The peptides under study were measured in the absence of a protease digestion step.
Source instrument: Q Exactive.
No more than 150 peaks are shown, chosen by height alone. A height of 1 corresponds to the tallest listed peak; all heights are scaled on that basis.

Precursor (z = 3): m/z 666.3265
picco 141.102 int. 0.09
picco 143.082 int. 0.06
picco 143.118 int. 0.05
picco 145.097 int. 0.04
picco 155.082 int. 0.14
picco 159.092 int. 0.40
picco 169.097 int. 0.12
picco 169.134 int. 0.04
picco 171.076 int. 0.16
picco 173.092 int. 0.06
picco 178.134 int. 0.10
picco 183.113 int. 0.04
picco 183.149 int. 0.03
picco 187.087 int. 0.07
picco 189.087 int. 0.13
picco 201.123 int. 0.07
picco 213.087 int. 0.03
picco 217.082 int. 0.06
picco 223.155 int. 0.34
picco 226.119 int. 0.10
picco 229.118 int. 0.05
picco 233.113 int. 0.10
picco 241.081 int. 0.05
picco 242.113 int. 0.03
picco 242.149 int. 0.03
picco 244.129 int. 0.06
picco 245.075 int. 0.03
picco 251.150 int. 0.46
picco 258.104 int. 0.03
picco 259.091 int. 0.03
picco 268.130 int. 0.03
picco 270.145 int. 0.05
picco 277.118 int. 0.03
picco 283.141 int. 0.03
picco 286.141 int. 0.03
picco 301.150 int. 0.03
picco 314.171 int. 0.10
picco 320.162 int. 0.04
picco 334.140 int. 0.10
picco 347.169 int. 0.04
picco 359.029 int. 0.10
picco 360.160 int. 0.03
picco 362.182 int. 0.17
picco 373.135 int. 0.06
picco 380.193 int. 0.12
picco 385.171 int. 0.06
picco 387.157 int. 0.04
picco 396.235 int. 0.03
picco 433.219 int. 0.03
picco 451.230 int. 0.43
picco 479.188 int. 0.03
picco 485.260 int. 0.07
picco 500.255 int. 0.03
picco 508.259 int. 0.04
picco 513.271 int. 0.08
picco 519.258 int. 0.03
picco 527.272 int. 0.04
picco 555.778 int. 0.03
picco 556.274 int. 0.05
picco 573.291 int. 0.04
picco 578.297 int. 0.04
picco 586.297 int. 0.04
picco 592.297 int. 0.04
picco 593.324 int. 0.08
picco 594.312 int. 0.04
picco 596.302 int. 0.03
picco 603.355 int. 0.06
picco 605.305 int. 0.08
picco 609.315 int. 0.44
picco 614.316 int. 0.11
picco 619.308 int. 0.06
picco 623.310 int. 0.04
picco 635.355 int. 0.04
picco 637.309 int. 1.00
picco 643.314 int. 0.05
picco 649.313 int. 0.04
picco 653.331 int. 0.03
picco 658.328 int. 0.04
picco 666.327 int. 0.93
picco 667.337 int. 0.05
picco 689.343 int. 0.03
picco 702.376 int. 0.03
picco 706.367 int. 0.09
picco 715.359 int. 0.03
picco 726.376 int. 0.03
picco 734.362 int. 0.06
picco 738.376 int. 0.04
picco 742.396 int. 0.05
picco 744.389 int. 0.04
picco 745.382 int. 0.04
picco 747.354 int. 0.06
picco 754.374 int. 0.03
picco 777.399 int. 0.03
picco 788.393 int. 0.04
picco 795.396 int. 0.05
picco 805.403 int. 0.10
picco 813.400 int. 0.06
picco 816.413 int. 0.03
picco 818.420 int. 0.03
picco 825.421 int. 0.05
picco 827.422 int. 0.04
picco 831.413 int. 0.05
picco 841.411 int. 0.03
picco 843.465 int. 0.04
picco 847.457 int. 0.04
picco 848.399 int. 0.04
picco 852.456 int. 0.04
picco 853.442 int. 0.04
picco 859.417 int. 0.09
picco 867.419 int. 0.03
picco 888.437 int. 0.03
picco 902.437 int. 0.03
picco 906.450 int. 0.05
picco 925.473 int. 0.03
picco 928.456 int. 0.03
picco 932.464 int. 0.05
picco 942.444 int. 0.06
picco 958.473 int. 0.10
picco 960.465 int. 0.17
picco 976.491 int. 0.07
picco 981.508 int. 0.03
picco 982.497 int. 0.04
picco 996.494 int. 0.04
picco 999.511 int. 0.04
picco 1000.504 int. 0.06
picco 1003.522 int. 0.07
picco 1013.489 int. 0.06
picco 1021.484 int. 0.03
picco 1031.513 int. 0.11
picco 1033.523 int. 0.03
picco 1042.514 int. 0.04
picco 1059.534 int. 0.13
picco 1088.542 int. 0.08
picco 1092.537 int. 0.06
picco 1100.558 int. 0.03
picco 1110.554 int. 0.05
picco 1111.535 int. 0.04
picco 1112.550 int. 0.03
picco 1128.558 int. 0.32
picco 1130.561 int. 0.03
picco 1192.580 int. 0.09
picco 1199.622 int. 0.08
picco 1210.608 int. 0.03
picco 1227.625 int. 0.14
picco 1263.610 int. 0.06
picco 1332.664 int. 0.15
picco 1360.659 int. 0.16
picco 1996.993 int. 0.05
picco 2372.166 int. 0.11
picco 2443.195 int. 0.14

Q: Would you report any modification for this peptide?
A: Nope.

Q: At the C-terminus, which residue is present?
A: D, that is, aspartate.

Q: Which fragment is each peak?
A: 141.102 int(PA-CO) | 145.097 int(AT-CO) | 155.082 int(AT-H2O) | 159.092 immonium W | 169.097 int(PA) | 173.092 int(AT) | 189.087 int(TD-CO) | 201.123 int(EV-CO) | 217.082 int(TD) | 223.155 a2 | 226.119 b4++ | 229.118 int(EV) | 233.113 y2 | 241.081 int(EE-H2O) | 244.129 int(DK) | 251.150 b2 | 259.091 int(EE) | 270.145 int(PAT) | 314.171 int(LEA) | 362.182 b3-H2O | 380.193 b3 | 385.171 int(PATD) | 433.219 b4-H2O | 451.230 b4 | 609.315 a5 | 614.316 int(PATDKT) | 637.309 b5 | 666.327 precursor+++ | 706.367 a6 | 734.362 b6 | 745.382 b13-NH3++ | 747.354 y6 | 805.403 b7 | 848.399 y7 | 888.437 b8-H2O | 906.450 b8 | 932.464 b16++ | 976.491 y8 | 1192.580 y10 | 1263.610 y11 | 1360.659 y12

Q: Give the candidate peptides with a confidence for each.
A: HLEAWPATDKTKQEEVD
Match probability: 0.99

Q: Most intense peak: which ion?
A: m/z 637.309, ion b5, the first 5 residues (HLEAW), charge 1+.